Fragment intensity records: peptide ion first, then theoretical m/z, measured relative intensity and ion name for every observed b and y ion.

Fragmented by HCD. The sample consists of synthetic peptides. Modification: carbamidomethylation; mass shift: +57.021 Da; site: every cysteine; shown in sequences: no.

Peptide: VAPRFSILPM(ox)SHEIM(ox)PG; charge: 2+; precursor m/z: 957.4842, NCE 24
173.092 ... 1.72 (y2)
320.127 ... 8.12 (y3)
433.212 ... 1.44 (y4)
658.367 ... 1.49 (b6)
676.861 ... 1.18 (b12 2+)
741.382 ... 13.71 (b13 2+)
771.451 ... 5.73 (b7)
797.924 ... 24.52 (b14 2+)
871.442 ... 100.00 (b15 2+)
872.431 ... 12.65 (y15 2+)
884.535 ... 24.22 (b8)
919.968 ... 2.04 (b16 2+)
1030.433 ... 15.12 (y9)
1128.623 ... 1.63 (b10)
1215.655 ... 2.32 (b11)
1352.714 ... 2.94 (b12)
1481.757 ... 3.38 (b13)
1594.841 ... 3.61 (b14)

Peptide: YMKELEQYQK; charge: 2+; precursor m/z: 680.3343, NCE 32
147.113 ... 33.45 (y1)
275.171 ... 18.69 (y2)
295.111 ... 6.95 (b2)
438.235 ... 27.32 (y3)
533.282 ... 95.17 (y8 2+)
552.249 ... 24.52 (b4)
566.293 ... 23.33 (y4)
598.803 ... 32.57 (y9 2+)
665.333 ... 6.66 (b5)
695.336 ... 38.38 (y5)
794.375 ... 13.68 (b6)
808.420 ... 64.99 (y6)
922.434 ... 8.80 (b7)
937.463 ... 100.00 (y7)
1065.557 ... 85.94 (y8)
1085.497 ... 7.35 (b8)
1196.598 ... 15.27 (y9)

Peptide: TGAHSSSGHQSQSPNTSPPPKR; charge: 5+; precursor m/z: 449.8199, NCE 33
159.076 ... 3.21 (b2)
175.119 ... 14.23 (y1)
184.090 ... 2.44 (b4 2+)
230.114 ... 2.21 (b3)
249.163 ... 16.67 (y4 2+)
297.690 ... 43.73 (y5 2+)
331.854 ... 7.97 (y9 3+)
341.206 ... 6.02 (y6 2+)
367.172 ... 5.02 (b4)
389.171 ... 2.79 (b12 3+)
400.267 ... 32.35 (y3)
411.678 ... 4.81 (b9 2+)
418.182 ... 2.43 (b13 3+)
448.751 ... 3.06 (y8 2+)
454.204 ... 2.55 (b5)
475.707 ... 13.20 (b10 2+)
497.319 ... 61.47 (y4)
519.223 ... 11.91 (b11 2+)
583.253 ... 17.71 (b12 2+)
594.372 ... 100.00 (y5)
626.769 ... 16.31 (b13 2+)
681.404 ... 16.32 (y6)
685.290 ... 2.95 (b8)
782.452 ... 8.93 (y7)
822.349 ... 4.81 (b9)
896.495 ... 3.72 (y8)

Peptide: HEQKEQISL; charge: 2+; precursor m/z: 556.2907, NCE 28
110.071 ... 38.35 (imm H)
132.102 ... 8.05 (y1)
219.134 ... 39.60 (y2)
267.109 ... 39.40 (b2)
326.656 ... 6.63 (b5 2+)
332.218 ... 9.84 (y3)
390.685 ... 25.93 (b6 2+)
395.167 ... 11.68 (b3)
447.227 ... 100.00 (b7 2+)
460.277 ... 2.68 (y4)
490.743 ... 45.26 (b8 2+)
523.262 ... 9.81 (b4)
652.305 ... 9.97 (b5)
717.414 ... 7.46 (y6)
780.363 ... 32.03 (b6)
845.473 ... 24.34 (y7)
893.448 ... 26.44 (b7)
974.515 ... 29.10 (y8)
980.480 ... 3.27 (b8)

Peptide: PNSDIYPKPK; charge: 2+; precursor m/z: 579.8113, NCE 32
147.113 ... 18.95 (y1)
212.103 ... 59.77 (b2)
244.166 ... 100.00 (y2)
299.135 ... 16.43 (b3)
372.261 ... 8.70 (y3)
414.162 ... 40.06 (b4)
469.313 ... 62.26 (y4)
474.263 ... 1.26 (y8 2+)
506.759 ... 2.08 (b9 2+)
527.246 ... 14.54 (b5)
531.285 ... 5.17 (y9 2+)
632.377 ... 38.26 (y5)
690.309 ... 13.82 (b6)
745.461 ... 22.05 (y6)
860.488 ... 17.82 (y7)
915.457 ... 4.56 (b8)
947.520 ... 57.23 (y8)
1012.510 ... 1.15 (b9)
1061.563 ... 49.19 (y9)

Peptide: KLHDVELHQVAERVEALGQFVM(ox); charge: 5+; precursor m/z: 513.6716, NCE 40
166.053 ... 100.00 (y1)
242.186 ... 5.37 (b2)
265.122 ... 14.10 (y2)
324.847 ... 1.30 (b8 3+)
379.245 ... 4.50 (b3)
412.190 ... 1.20 (y3)
418.237 ... 1.32 (b7 2+)
486.767 ... 11.72 (b8 2+)
494.272 ... 5.17 (b4)
550.796 ... 12.34 (b9 2+)
593.341 ... 3.54 (b5)
595.320 ... 16.78 (b15 3+)
600.330 ... 2.24 (b10 2+)
618.999 ... 16.61 (b16 3+)
656.694 ... 2.54 (b17 3+)
675.701 ... 5.21 (b18 3+)
722.383 ... 7.76 (b6)
835.467 ... 6.97 (b7)
892.476 ... 11.62 (b15 2+)
927.995 ... 15.84 (b16 2+)
972.526 ... 4.44 (b8)
984.537 ... 2.31 (b17 2+)
1013.047 ... 6.67 (b18 2+)
1077.077 ... 2.49 (b19 2+)

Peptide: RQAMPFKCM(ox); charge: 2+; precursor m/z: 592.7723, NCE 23
166.053 ... 36.50 (y1)
285.167 ... 3.27 (b2)
326.084 ... 82.62 (y2)
356.204 ... 5.20 (b3)
454.179 ... 16.41 (y3)
487.245 ... 62.01 (b4)
510.249 ... 68.16 (b8 2+)
601.247 ... 4.78 (y4)
698.300 ... 49.51 (y5)
731.366 ... 32.28 (b6)
859.461 ... 100.00 (b7)
1019.491 ... 15.83 (b8)
1028.436 ... 6.36 (y8)

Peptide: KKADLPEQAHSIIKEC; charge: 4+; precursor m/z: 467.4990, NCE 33
129.102 ... 68.75 (b2 2+)
179.048 ... 100.00 (y1)
222.134 ... 27.10 (b4 2+)
257.197 ... 11.33 (b2)
278.676 ... 18.75 (b5 2+)
308.091 ... 17.72 (y2)
327.203 ... 12.35 (b6 2+)
328.234 ... 6.07 (b3)
391.724 ... 2.53 (b7 2+)
436.186 ... 49.93 (y3)
437.884 ... 80.62 (y11 3+)
443.261 ... 54.00 (b4)
443.726 ... 18.69 (y7 2+)
455.753 ... 1.82 (b8 2+)
479.245 ... 8.98 (y8 2+)
491.272 ... 1.22 (b9 2+)
543.274 ... 13.81 (y9 2+)
549.270 ... 30.05 (y4)
556.345 ... 32.81 (b5)
559.801 ... 2.38 (b10 2+)
580.298 ... 1.23 (y15 3+)
603.317 ... 2.13 (b11 2+)
607.795 ... 34.13 (y10 2+)
656.322 ... 67.04 (y11 2+)
659.859 ... 1.06 (b12 2+)
662.354 ... 9.01 (y5)
712.864 ... 1.20 (y12 2+)
749.386 ... 20.15 (y6)
886.445 ... 8.44 (y7)
957.482 ... 3.71 (y8)
1085.541 ... 1.22 (y9)

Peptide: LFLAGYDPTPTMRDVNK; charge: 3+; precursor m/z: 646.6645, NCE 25
147.113 ... 0.79 (y1)
261.156 ... 58.89 (y2)
261.160 ... 58.89 (b2)
360.224 ... 2.11 (y3)
374.244 ... 20.07 (b3)
445.281 ... 6.79 (b4)
480.750 ... 3.70 (y8 2+)
502.302 ... 1.91 (b5)
579.800 ... 29.86 (y10 2+)
637.314 ... 11.40 (y11 2+)
665.366 ... 0.68 (b6)
718.846 ... 10.37 (y12 2+)
747.356 ... 70.41 (y13 2+)
780.393 ... 0.81 (b7)
782.875 ... 80.08 (y14 2+)
839.417 ... 100.00 (y15 2+)
839.419 ... 100.00 (b15 2+)
912.951 ... 10.92 (y16 2+)
960.493 ... 5.54 (y8)
1158.594 ... 5.69 (y10)
1273.620 ... 0.66 (y11)

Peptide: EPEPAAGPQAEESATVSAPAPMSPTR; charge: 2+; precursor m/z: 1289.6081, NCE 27
175.119 ... 3.89 (y1)
227.103 ... 10.56 (b2)
276.167 ... 1.05 (y2)
356.145 ... 3.28 (b3)
373.219 ... 16.86 (y3)
453.198 ... 0.70 (b4)
460.251 ... 16.94 (y4)
524.235 ... 3.93 (b5)
591.292 ... 1.70 (y5)
595.272 ... 15.28 (b6)
652.294 ... 9.72 (b7)
688.345 ... 51.03 (y6)
749.346 ... 0.70 (b8)
759.382 ... 4.64 (y7)
856.435 ... 100.00 (y8)
877.405 ... 3.32 (b9)
927.472 ... 27.08 (y9)
948.442 ... 4.66 (b10)
963.965 ... 13.12 (y19 2+)
992.476 ... 12.99 (y20 2+)
1014.504 ... 67.72 (y10)
1027.994 ... 6.35 (y21 2+)
1077.485 ... 4.19 (b11)
1112.039 ... 75.63 (y23 2+)
1113.572 ... 15.95 (y11)
1176.560 ... 7.09 (y24 2+)
1206.527 ... 3.15 (b12)
1214.620 ... 19.32 (y12)
1225.087 ... 2.61 (y25 2+)
1285.657 ... 10.42 (y13)
1293.559 ... 1.06 (b13)
1364.596 ... 1.92 (b14)
1372.689 ... 13.40 (y14)
1465.644 ... 1.58 (b15)
1501.732 ... 11.19 (y15)
1564.713 ... 4.65 (b16)
1630.774 ... 11.18 (y16)
1651.745 ... 1.09 (b17)
1701.811 ... 6.71 (y17)
1722.782 ... 3.69 (b18)
1829.870 ... 1.02 (y18)
1926.923 ... 9.31 (y19)
1983.944 ... 15.45 (y20)

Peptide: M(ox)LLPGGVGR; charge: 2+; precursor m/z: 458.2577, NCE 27
175.119 ... 1.25 (y1)
232.140 ... 0.72 (y2)
261.127 ... 38.43 (b2)
271.656 ... 7.31 (y6 2+)
328.198 ... 2.63 (y7 2+)
331.209 ... 0.21 (y3)
374.211 ... 39.36 (b3)
388.230 ... 0.69 (y4)
445.252 ... 2.80 (y5)
471.264 ... 0.09 (b4)
542.305 ... 100.00 (y6)
655.389 ... 16.17 (y7)
684.375 ... 0.07 (b7)
768.473 ... 1.59 (y8)

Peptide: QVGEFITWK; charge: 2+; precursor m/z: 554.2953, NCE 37
147.113 ... 63.33 (y1)
228.134 ... 9.53 (b2)
333.192 ... 85.69 (y2)
434.240 ... 100.00 (y3)
547.324 ... 30.81 (y4)
694.392 ... 44.95 (y5)
823.435 ... 3.59 (y6)
880.456 ... 46.66 (y7)
979.525 ... 2.66 (y8)

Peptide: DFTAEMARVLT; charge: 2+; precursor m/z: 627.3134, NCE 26
120.066 ... 20.26 (y1)
233.150 ... 29.22 (y2)
263.103 ... 55.96 (b2)
332.218 ... 3.28 (y3)
364.150 ... 48.22 (b3)
410.223 ... 2.06 (y7 2+)
435.187 ... 12.34 (b4)
445.742 ... 1.34 (y8 2+)
461.708 ... 90.87 (b8 2+)
488.319 ... 24.80 (y4)
496.266 ... 14.03 (y9 2+)
511.242 ... 36.33 (b9 2+)
559.356 ... 42.14 (y5)
564.230 ... 18.25 (b5)
567.784 ... 8.45 (b10 2+)
569.800 ... 1.52 (y10 2+)
690.397 ... 62.30 (y6)
695.271 ... 8.32 (b6)
766.308 ... 4.81 (b7)
819.439 ... 83.54 (y7)
890.476 ... 71.29 (y8)
922.409 ... 31.98 (b8)
991.524 ... 56.49 (y9)
1021.477 ... 100.00 (b9)
1134.561 ... 23.73 (b10)